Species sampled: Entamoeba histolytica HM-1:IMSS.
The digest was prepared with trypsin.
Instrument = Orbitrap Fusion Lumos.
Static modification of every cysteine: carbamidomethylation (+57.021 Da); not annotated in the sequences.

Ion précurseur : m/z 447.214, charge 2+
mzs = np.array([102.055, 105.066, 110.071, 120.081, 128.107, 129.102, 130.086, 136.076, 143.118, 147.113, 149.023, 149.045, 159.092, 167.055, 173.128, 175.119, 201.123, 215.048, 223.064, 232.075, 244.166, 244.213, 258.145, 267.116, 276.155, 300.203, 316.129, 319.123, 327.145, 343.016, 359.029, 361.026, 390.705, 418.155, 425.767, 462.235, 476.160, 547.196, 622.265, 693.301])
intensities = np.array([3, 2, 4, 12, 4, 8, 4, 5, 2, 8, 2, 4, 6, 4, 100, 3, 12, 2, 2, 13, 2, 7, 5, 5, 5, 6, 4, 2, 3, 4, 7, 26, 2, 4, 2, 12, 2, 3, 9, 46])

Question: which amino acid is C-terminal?
That is lysine (K).

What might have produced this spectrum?
SIACWEK
Match probability: 0.99

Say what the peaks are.
102.055 immonium E
129.102 y1-H2O
130.086 y1-NH3
147.113 y1
159.092 immonium W
173.128 a2
201.123 b2
232.075 internal AC
244.166 a3
258.145 y2-H2O
276.155 y2
316.129 internal WE
418.155 internal ACW
462.235 y3
476.160 internal CWE
547.196 internal ACWE
622.265 y4
693.301 y5

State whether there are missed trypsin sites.
Count: 0.

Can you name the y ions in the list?
y1, y2, y3, y4 and y5.

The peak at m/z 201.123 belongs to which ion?
m/z 201.123 is labelled b2, which refers to the first 2 residues (SI), charge 1+.

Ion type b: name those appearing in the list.
b2.